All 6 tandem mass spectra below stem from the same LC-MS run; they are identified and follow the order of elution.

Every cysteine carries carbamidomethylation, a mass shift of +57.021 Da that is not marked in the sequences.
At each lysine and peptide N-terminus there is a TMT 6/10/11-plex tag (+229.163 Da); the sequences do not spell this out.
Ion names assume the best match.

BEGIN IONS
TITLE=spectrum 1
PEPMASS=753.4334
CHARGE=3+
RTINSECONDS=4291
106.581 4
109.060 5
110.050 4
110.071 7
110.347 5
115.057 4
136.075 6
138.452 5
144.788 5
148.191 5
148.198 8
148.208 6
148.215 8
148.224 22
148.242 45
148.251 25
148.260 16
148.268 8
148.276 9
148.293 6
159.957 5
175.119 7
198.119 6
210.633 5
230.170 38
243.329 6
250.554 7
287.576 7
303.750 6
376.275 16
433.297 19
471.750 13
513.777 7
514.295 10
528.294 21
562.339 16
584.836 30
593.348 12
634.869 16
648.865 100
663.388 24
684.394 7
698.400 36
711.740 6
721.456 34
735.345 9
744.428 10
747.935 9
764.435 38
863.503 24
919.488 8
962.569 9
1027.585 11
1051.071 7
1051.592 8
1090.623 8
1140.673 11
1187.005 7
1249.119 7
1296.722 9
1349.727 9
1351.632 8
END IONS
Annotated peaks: y1 +K = 376.28 | y2 +G = 433.30 | y3 +E = 562.34 | y4 +T = 663.39 | y5 +T = 764.44 | y6 +V = 863.50 | y7 +V = 962.57 | y8 +Q = 1090.62 | b7^2+ = 471.75 | b8^2+ +L = 528.29 | b9^2+ +I = 584.84 | b10 +Q = 1296.72 | b10^2+ = 648.87 | b11^2+ +V = 698.40 | b12^2+ +V = 747.94 | cleaved tag = 230.17
Call: NRPNSGSLIQVVTTEGK (0.99)
Bond coverage: 10 of 16; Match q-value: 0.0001; Organism: Felis catus; Observed mass: 2257.278 Da

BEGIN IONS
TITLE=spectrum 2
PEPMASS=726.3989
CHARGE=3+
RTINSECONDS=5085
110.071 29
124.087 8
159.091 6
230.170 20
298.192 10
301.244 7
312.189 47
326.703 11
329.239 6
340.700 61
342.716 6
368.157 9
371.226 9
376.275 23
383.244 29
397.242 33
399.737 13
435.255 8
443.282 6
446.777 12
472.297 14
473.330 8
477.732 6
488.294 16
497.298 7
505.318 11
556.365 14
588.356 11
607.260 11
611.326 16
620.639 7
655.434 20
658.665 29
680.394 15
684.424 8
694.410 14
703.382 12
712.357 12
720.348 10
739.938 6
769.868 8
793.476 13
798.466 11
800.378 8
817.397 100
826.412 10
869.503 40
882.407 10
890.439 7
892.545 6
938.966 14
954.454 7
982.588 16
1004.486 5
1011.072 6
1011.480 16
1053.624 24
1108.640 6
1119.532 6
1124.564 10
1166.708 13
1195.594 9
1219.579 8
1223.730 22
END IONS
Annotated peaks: y6 = 607.26 | y7 +L = 720.35 | y8 +P = 817.40 | y9 +H = 954.45 | y9^2+ = 477.73 | y10 +G = 1011.48 | y11 +L = 1124.56 | y12 +A = 1195.59 | b1 +V = 329.24 | b2 +N = 443.28 | b3 +I = 556.37 | b4 +Q = 684.42 | b6 +GG = 798.47 | b7 +A = 869.50 | b8 +I = 982.59 | b9 +A = 1053.62 | b10 +L = 1166.71 | b11 +G = 1223.73 | y8-17 = 800.38 | a1 = 301.24 | immonium H = 110.07 | cleaved tag = 230.17
Call: VNIQGGAIALGHPLGASGCR (0.99)
Bond coverage: 13 of 19; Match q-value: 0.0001; Organism: Felis catus; Observed mass: 2176.175 Da

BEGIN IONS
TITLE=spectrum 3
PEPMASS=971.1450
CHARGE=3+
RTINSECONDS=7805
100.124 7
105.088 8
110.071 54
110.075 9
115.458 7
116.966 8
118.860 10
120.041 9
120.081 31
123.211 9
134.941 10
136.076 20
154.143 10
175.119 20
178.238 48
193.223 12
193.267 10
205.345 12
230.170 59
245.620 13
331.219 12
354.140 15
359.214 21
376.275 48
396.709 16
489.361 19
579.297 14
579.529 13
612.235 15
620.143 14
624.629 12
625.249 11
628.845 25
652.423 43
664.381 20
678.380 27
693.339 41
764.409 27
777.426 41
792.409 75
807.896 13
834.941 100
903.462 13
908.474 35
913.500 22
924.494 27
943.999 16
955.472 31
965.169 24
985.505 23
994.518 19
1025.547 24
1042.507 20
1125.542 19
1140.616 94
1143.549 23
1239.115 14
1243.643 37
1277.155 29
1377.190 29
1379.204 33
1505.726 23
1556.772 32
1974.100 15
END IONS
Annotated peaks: y1 +K = 376.28 | y2 +L = 489.36 | y3 +Y = 652.42 | y7 = 1140.62 | b3 +GEY = 579.30 | b4 +N = 693.34 | b5 +V = 792.41 | b6 +Y = 955.47 | b7 +S = 1042.51 | b8 +T = 1143.55 | y6-18 = 1025.55 | b8-18 = 1125.54 | a5 = 764.41 | internal SHE = 354.14 | immonium H = 110.07 | immonium F = 120.08 | immonium Y = 136.08 | cleaved tag = 230.17
Call: GEYNVYSTFQSHEPEFDYLK (0.98)
Bond coverage: 10 of 19; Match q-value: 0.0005; Observed mass: 2910.413 Da
Another precursor seems to contribute: ETVSQRPGATVPTDFATFPSSAFLR [z=3] - y1 = 175.12 | y7 = 777.43 | y8 = 924.49 | y11 = 1243.64 | y14 = 1556.77

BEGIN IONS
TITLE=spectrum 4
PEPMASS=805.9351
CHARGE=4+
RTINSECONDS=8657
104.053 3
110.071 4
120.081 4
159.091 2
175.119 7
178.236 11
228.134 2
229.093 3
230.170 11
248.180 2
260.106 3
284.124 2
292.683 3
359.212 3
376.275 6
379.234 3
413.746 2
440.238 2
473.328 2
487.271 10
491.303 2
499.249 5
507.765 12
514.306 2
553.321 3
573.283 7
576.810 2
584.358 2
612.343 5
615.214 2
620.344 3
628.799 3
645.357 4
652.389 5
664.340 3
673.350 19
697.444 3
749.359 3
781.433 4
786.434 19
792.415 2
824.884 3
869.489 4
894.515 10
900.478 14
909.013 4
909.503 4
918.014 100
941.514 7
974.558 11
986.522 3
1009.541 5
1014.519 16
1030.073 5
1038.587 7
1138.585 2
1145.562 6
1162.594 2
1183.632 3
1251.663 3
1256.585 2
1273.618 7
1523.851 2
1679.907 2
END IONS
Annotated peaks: y1 +R = 175.12 | y3 +QH = 440.24 | y4 +I = 553.32 | y5 +V = 652.39 | y6 +E = 781.43 | y7 +L = 894.52 | y8 +D = 1009.54 | y9 +E = 1138.59 | y10 +L = 1251.66 | y12^2+ +EK = 869.49 | y13^2+ +P = 918.01 | y13^3+ = 612.34 | y14^2+ +I = 974.56 | y15^2+ +Q = 1038.59 | b1 +E = 359.21 | b2 +Q = 487.27 | b3 +W = 673.35 | b4 +L = 786.43 | b5 +N = 900.48 | b6 +N = 1014.52 | b7 +M = 1145.56 | b8 +Q = 1273.62 | y13-18^2+ = 909.01 | y13-17^2+ = 909.50 | y15-17^2+ = 1030.07 | b8-17 = 1256.59 | a3 = 645.36 | a6 = 986.52 | internal LN = 228.13 | internal NN = 229.09 | internal MQ = 260.11 | internal PEK = 584.36 | internal IPEK = 697.44 | internal PEKLED = 941.51 | immonium M = 104.05 | immonium H = 110.07 | immonium W = 159.09 | cleaved tag = 230.17
Call: EQWLNNMQIPEKLEDLEVIQHR (0.99)
Bond coverage: 19 of 21; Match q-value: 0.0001; Organism: Felis catus; Observed mass: 3219.711 Da

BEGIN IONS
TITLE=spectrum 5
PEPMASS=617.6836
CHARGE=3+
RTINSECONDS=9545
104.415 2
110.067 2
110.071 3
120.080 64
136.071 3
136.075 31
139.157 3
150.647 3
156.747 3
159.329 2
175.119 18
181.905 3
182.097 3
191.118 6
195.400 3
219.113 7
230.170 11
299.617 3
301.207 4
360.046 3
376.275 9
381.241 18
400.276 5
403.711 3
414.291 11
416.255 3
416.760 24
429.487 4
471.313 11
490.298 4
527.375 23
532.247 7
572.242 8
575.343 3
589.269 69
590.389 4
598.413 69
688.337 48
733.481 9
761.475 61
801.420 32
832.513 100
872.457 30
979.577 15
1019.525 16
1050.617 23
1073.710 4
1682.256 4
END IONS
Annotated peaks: y1 +R = 175.12 | y4 +NQD = 532.25 | y5 +G = 589.27 | y6 +V = 688.34 | y7 +L = 801.42 | y8 +A = 872.46 | y9 +F = 1019.53 | b1 +A = 301.21 | b2 +L = 414.29 | b3 +L = 527.38 | b4 +A = 598.41 | b5 +Y = 761.48 | b6 +A = 832.51 | b7 +F = 979.58 | b8 +A = 1050.62 | y5-17 = 572.24 | a5 = 733.48 | internal AF-28 = 191.12 | internal AF = 219.11 | immonium F = 120.08 | immonium Y = 136.08 | cleaved tag = 230.17
Call: ALLAYAFALVGNQDR (0.99)
Bond coverage: 12 of 14; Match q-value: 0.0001; Organism: Felis catus; Observed mass: 1850.029 Da

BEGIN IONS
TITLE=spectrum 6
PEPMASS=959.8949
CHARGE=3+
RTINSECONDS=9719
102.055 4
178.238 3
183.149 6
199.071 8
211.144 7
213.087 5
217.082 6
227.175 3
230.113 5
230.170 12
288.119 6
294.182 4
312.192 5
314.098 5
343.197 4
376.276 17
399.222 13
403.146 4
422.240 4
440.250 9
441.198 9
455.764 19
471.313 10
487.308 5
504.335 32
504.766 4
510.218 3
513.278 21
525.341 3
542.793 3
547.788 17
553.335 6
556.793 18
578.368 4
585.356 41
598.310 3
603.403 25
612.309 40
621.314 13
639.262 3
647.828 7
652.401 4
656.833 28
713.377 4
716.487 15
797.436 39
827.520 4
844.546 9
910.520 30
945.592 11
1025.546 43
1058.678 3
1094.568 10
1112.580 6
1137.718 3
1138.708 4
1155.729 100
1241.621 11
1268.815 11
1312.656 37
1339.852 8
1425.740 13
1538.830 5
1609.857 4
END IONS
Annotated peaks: y1 +K = 376.28 | y2 +Q = 504.34 | y3 +V = 603.40 | y4 +L = 716.49 | y5 +Q = 844.55 | y6 +T = 945.59 | y7 +L = 1058.68 | y8 +P = 1155.73 | y8^2+ = 578.37 | y9 +L = 1268.82 | y10 +A = 1339.85 | b2 +LQ = 471.31 | b3 +N = 585.36 | b5 +PD = 797.44 | b6 +L = 910.52 | b7 +D = 1025.55 | b8 +S = 1112.58 | b9 +E = 1241.62 | b10 +A = 1312.66 | b11 +L = 1425.74 | b12 +L = 1538.83 | b13 +A = 1609.86 | y2-17 = 487.31 | y5-17 = 827.52 | y8-18 = 1137.72 | y8-17 = 1138.71 | b8-18 = 1094.57 | internal LP-28 = 183.15 | internal SE-18 = 199.07 | internal LP = 211.14 | internal PD = 213.09 | internal SE = 217.08 | internal LL = 227.18 | internal TQ = 230.11 | internal SEA = 288.12 | internal PLT-18 = 294.18 | internal PLT = 312.19 | internal LTQ = 343.20 | internal DSEA = 403.15 | internal PLTQ = 440.25 | internal PDLD = 441.20 | internal PLTQL = 553.34 | internal PLTQLV = 652.40 | immonium E = 102.06 | cleaved tag = 230.17
Call: LQNPDLDSEALLALPLTQLVQK (0.99)
Bond coverage: 19 of 21; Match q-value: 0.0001; Organism: Felis catus; Observed mass: 2876.663 Da

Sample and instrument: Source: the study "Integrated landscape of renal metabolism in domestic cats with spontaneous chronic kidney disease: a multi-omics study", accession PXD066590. The sample was sourced from Felis catus. Sample details: material: kidney medulla. Peptides were produced with trypsin as the protease. Spectra were acquired on Orbitrap Fusion Lumos.